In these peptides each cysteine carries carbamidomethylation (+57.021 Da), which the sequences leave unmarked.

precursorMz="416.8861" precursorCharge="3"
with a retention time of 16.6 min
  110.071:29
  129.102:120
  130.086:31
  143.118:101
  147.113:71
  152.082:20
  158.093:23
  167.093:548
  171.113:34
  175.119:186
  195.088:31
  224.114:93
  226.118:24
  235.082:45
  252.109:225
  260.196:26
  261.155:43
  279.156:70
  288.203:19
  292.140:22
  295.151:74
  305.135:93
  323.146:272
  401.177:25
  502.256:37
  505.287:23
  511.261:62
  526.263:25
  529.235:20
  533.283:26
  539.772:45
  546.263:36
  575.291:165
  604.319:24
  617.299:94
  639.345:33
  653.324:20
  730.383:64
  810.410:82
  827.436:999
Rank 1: (+43.01)-IAGHPLAQNER
Estimated confidence: confident, 99%
Runners-up: nothing close
Calculated monoisotopic mass: 1247.6371 Da | Precursor error: -0.5 ppm | Bond coverage: 6 of 10 | Protein match: Sorting nexin-12 (SNX12, Q9UMY4) | Residues: 130-140 | Neutral mass: 1247.636 Da | Stretches of unproven order: I1-A2, G3-H4, Q8-E10
Explained peaks:
y1 175.119
y4 546.263
y5 617.299
y6 730.383
y7 827.436
y9++ 511.261
y1-NH3 158.093
y3-NH3 401.177
y4-NH3 529.235
y7-NH3 810.410
y9-H2O++ 502.256
a1 129.102
internal GH-CO 167.093
internal GH 195.088
internal GHP 292.140
internal PLAQNE 653.324
imm(H) 110.071

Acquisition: The analysed material came from Homo sapiens. Sample conditions: clinical group: histologically normal; time: adult; material: platelets; extract: SDS-PAGE gel protein fractionation; method: gel fractionation, LTQ Orbitrap Elite; fraction: 20. enzyme=trypsin. Precursors were fragmented using HCD.